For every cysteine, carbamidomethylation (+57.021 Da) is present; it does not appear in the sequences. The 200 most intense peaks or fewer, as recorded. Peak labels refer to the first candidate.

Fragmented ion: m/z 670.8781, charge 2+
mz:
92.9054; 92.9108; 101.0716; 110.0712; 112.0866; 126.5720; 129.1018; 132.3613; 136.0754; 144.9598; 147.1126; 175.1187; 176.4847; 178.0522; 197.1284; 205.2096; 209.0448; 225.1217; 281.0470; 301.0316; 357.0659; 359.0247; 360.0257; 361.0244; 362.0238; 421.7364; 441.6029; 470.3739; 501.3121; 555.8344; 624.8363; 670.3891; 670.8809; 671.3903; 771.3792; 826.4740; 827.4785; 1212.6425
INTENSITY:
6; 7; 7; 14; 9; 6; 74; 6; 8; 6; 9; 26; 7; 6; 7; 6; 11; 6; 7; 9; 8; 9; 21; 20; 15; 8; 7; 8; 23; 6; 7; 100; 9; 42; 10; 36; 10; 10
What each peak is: {"112.0866": "immonium R-NH3", "175.1187": "y1", "501.3121": "y5", "670.8809": "prec 2+", "826.4740": "y8", "827.4785": "y8 isotope", "1212.6425": "y12"}
Suggested sequence: KSVAEPLDGGLVR
P(correct): 0.90
Other candidates: none found
Modifications: none; Formula: C58H101N17O19; Monoisotopic mass: 1339.7460 Da; Precursor mass error: -3.2 ppm; Bonds covered: 4 of 12; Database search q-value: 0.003; Order not fixed by the main ion series: S2-E5, P6-D8, G9-V12

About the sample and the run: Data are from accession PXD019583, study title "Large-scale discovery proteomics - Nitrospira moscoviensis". The biological source of the sample is Nitrospira moscoviensis. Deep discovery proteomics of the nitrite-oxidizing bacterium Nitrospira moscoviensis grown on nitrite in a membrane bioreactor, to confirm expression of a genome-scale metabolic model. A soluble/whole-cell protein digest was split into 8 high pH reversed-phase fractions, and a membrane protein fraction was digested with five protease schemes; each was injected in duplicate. Sample details: run type: fraction series; strain: M-1; genome: NZ_CP011801.1; material: cells; medium: NOB mineral salts medium with nitrite; setting: membrane bioreactor, steady state; extract: soluble protein fraction, high pH reversed-phase fractionated; fraction: high pH fraction 3. The proteins had been digested by trypsin. MS/MS acquired on Q Exactive.